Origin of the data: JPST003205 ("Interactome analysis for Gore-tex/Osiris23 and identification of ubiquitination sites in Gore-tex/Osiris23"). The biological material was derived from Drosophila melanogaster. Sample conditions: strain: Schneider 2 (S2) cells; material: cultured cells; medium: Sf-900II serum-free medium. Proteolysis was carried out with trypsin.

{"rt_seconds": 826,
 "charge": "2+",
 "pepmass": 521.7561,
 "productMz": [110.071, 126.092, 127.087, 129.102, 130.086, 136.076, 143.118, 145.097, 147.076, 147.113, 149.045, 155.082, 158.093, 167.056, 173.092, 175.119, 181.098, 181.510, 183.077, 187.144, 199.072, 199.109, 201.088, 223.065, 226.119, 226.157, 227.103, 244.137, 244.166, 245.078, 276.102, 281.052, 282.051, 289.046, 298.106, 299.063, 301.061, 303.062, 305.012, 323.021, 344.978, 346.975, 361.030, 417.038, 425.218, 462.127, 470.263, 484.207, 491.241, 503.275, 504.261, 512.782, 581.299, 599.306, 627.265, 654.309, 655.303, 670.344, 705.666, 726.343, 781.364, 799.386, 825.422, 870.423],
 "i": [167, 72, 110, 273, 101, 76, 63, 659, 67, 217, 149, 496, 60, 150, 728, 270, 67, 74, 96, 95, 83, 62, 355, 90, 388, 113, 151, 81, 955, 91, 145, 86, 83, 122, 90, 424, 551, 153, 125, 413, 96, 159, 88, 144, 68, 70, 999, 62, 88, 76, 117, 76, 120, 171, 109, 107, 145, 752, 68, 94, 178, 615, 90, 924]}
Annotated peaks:
* 129.102 = y(1)-H2O
* 130.086 = y(1)-NH3
* 145.097 = a(2)
* 147.113 = y(1)
* 155.082 = b(2)-H2O
* 173.092 = b(2)
* 183.077 = internal-AE-H2O
* 199.109 = internal-EP-CO
* 201.088 = internal-AE
* 226.119 = b(3)-H2O
* 226.157 = y(2)-H2O
* 227.103 = internal-EP
* 244.166 = y(2)
* 470.263 = y(4)
* 581.299 = y(5)-H2O
* 599.306 = y(5)
* 670.344 = y(6)
* 799.386 = y(7)
* 870.423 = y(8)
Candidate: ATAEAEPEPK [99%]
Modified residues: none
Error: -0.2 ppm
Matched intensity: 59%
Bond coverage: 7 of 9
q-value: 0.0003
Source protein: Recombination repair protein 1 (Rrp1, P27864)
Position in protein: 106-115
Species: Drosophila melanogaster
Stretches of unproven order: A1-T2, P7-E8